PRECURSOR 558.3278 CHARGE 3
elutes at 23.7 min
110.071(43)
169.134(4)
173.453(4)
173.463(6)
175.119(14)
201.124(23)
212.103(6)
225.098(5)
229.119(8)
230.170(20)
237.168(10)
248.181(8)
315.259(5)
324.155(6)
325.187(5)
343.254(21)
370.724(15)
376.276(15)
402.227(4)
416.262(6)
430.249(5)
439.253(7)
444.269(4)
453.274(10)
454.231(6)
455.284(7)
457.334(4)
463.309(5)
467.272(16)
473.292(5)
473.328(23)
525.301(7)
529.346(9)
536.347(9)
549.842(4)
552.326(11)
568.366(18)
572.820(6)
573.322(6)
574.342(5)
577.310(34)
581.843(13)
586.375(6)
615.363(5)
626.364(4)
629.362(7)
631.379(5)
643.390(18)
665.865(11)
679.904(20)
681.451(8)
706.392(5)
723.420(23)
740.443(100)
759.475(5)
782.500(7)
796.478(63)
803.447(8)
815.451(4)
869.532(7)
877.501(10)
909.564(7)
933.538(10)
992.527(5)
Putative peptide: [TMT6plex]-LPQLDHPNLIQR (secure)
Modifications: a TMT 6/10/11-plex tag on the N-terminus | Elemental formula: C72[13C]4H126N21[15N]O20 | Calculated mass: 1671.9623 Da | Explained intensity: 65% | Cleavages seen: 9 of 11 | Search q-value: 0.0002 | Protein match: Ciliary microtubule inner protein 2A (CIMIP2A, Q6J272) | Order not shown by the fragments: P2-Q3, I10-Q11
Identified fragments:
110.071(43) [immonium H]
169.134(4) [?]
173.453(4) [?]
173.463(6) [?]
175.119(14) [y1]
201.124(23) [int. LD-CO]
212.103(6) [int. PN]
225.098(5) [?]
229.119(8) [int. LD]
230.170(20) [whole tag]
237.168(10) [?]
248.181(8) [?]
315.259(5) [a1]
324.155(6) [?]
325.187(5) [int. PNL]
343.254(21) [b1]
370.724(15) [y6²⁺]
376.276(15) [?]
402.227(4) [?]
416.262(6) [y3]
430.249(5) [?]
439.253(7) [y7²⁺]
444.269(4) [?]
453.274(10) [?]
454.231(6) [int. PQLD]
455.284(7) [?]
457.334(4) [?]
463.309(5) [?]
467.272(16) [b6²⁺]
473.292(5) [?]
473.328(23) [?]
525.301(7) [?]
529.346(9) [y4]
536.347(9) [?]
549.842(4) [?]
552.326(11) [p-H2O³⁺]
568.366(18) [b3]
572.820(6) [b8²⁺]
573.322(6) [b8²⁺ isotope]
574.342(5) [?]
577.310(34) [?]
581.843(13) [?]
586.375(6) [?]
615.363(5) [?]
626.364(4) [y5-NH3]
629.362(7) [b9²⁺]
631.379(5) [?]
643.390(18) [y5]
665.865(11) [y11²⁺]
679.904(20) [?]
681.451(8) [b4]
706.392(5) [?]
723.420(23) [y6-NH3]
740.443(100) [y6]
759.475(5) [?]
782.500(7) [?]
796.478(63) [b5]
803.447(8) [?]
815.451(4) [?]
869.532(7) [?]
877.501(10) [y7]
909.564(7) [?]
933.538(10) [b6]
992.527(5) [y8]

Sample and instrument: Sampled organism(s): Homo sapiens. Conditions of this sample: material: sperm from semen; clinical group: normal. The peptides result from digestion with trypsin. Mass spectrometer: Orbitrap Fusion. Fragmentation method: HCD.